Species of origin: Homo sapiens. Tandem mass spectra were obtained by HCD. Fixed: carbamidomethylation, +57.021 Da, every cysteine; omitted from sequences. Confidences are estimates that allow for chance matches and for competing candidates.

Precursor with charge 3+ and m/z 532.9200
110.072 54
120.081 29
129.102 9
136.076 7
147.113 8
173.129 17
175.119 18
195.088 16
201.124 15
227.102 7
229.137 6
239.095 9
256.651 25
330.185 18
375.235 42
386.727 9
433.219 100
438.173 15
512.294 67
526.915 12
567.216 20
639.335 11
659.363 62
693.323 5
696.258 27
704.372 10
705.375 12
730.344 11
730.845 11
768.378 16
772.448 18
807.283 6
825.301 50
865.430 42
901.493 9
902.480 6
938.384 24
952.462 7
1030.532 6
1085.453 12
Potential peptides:
  HGQDEEELFHSIR: 0.99
Formula: C68H101N21O24
Theoretical neutral mass: 1595.7328 Da
Bonds covered: 10 of 12
Observed mass: 1595.738 Da
Fragment matches:
175.12  y1
375.24  y3
512.29  y4
256.65  y4++
659.36  y5
330.19  y5++
772.45  y6
386.73  y6++
901.49  y7
1030.53  y8
730.34  y12++
195.09  b2
438.17  b4
567.22  b5
696.26  b6
825.30  b7
938.38  b8
1085.45  b9
693.32  y11-NH3++
526.92  parent-H2O+++
173.13  internal-SI-CO
201.12  internal-SI
110.07  H immonium
120.08  F immonium
730.85  y12++ iso1